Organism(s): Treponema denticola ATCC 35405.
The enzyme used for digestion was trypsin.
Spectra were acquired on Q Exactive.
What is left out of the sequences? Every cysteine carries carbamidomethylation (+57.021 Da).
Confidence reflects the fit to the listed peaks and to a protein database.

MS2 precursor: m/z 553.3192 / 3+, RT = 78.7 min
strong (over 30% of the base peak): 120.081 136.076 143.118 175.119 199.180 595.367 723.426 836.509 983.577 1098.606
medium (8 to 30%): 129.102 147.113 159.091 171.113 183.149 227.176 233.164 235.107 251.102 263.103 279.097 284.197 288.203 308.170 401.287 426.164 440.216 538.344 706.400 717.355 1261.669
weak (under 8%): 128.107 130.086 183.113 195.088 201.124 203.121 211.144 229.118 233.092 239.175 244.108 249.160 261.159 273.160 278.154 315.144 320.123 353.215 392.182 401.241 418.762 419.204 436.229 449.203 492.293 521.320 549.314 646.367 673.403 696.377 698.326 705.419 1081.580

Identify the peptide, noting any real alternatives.
1. ILGLYDFLQGHIIR - 99%

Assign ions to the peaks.
120.081 imm F | 136.076 imm Y | 143.118 internal LG-CO | 171.113 internal LG | 175.119 y_1 | 195.088 internal GH | 199.180 a_2 | 227.176 b_2 | 233.164 internal FL-CO | 235.107 internal DF-CO | 251.102 internal YD-CO | 261.159 internal FL | 263.103 internal DF | 279.097 internal YD | 284.197 b_3 | 288.203 y_2 | 308.170 internal GHI | 392.182 internal LYD | 401.287 y_3 | 418.762 y_7²⁺ | 426.164 internal YDF | 436.229 internal LQGH | 449.203 internal GLYD | 492.293 y_8²⁺ | 521.320 y_4-NH3 | 538.344 y_4 | 595.367 y_5 | 706.400 y_6-NH3 | 723.426 y_6 | 836.509 y_7 | 983.577 y_8 | 1081.580 y_9-NH3 | 1098.606 y_9 | 1261.669 y_10